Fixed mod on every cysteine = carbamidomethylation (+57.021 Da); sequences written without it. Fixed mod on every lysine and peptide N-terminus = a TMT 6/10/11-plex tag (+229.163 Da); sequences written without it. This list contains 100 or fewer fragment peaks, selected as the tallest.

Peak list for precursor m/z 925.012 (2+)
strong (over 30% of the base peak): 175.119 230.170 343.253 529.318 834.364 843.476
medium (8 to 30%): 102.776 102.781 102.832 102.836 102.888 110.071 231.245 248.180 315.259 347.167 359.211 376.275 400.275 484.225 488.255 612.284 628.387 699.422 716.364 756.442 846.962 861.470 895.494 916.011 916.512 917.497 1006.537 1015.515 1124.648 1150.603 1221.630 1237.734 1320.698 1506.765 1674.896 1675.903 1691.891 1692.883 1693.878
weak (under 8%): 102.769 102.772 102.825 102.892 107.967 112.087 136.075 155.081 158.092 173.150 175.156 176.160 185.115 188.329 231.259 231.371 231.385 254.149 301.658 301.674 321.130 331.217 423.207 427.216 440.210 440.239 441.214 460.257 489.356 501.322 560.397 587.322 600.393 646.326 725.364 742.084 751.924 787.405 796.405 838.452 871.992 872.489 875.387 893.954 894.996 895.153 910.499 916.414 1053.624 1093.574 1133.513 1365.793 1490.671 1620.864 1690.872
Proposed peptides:
#1 IGEVAGSPLAIQHGDR, very high, 99%
Mods: only the fixed ones
Molecular formula: C77[13C]4H134N23[15N]O25
Monoisotopic mass: 1848.0057 Da
Intensity explained: 57%
Cleavages seen: 13 of 15
Source protein: Pyruvate kinase (pyk, A0A6P1ZLP8)
Protein's organism: Oceanidesulfovibrio marinus
Observed mass: 1848.009 Da
Residues whose order the peaks leave open: P8-L9, G14-D15
Labelled peaks: imm H = 110.07, imm R-NH3 = 112.09, y1-NH3 = 158.09, y1 = 175.12, tag ion = 230.17, a1 = 315.26, b1 = 343.25, y3 = 347.17, b2 = 400.28, y4 = 484.23, a3 = 501.32, b3 = 529.32, a4 = 600.39, y5 = 612.28, b4 = 628.39, b5 = 699.42, y14-H2O++ = 716.36, y6 = 725.36, b13++ = 751.92, b6 = 756.44, y7 = 796.41, b7 = 843.48, precursor-H2O++ = 916.01, precursor-H2O++ 13C = 916.51, y9 = 1006.54, y10 = 1093.57, b10 = 1124.65, y11 = 1150.60, y12 = 1221.63, b11 = 1237.73, y13 = 1320.70, b12 = 1365.79, y15 = 1506.77, b15 = 1674.90, b15 13C = 1675.90

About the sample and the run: Taxonomy: Oceanidesulfovibrio marinus. Sample details: run type: fraction series; strain: CS1; material: cells. Proteins were digested with trypsin. For these measurements the instrument was Q Exactive Plus and fragmentation was done by HCD.